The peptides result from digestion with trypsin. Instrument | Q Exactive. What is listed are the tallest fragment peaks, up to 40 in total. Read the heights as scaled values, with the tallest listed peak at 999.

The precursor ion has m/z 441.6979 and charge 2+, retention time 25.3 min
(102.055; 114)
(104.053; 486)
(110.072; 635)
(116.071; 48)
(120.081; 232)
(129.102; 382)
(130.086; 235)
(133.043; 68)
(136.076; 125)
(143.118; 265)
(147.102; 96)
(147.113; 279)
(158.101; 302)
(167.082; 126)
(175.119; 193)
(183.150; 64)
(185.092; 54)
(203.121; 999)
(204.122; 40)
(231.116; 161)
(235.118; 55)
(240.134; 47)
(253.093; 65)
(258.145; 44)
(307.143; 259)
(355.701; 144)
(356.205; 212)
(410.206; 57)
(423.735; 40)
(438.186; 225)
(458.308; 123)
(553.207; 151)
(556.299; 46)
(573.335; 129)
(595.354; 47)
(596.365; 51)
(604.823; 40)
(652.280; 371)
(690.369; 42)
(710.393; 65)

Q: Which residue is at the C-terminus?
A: K = lysine.

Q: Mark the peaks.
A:
y1 147.113
y2 307.143
y3 438.186
y4 553.207
y5 652.280
b2 231.116
y1-H2O 129.102
y1-NH3 130.086
a2 203.121
M immonium 104.053
C(cam) immonium 133.043
a2 isotope 204.122

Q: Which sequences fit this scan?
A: MVVDMC[Carbamidomethyl]K, confident, 99%

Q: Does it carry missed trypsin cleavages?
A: No site was missed.

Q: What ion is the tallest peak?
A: The identity of the m/z 203.121 peak is a2: the first 2 residues (MV), charge 1+, minus CO.

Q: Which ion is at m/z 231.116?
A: The peak at m/z 231.116 is b2: the first 2 residues (MV), charge 1+.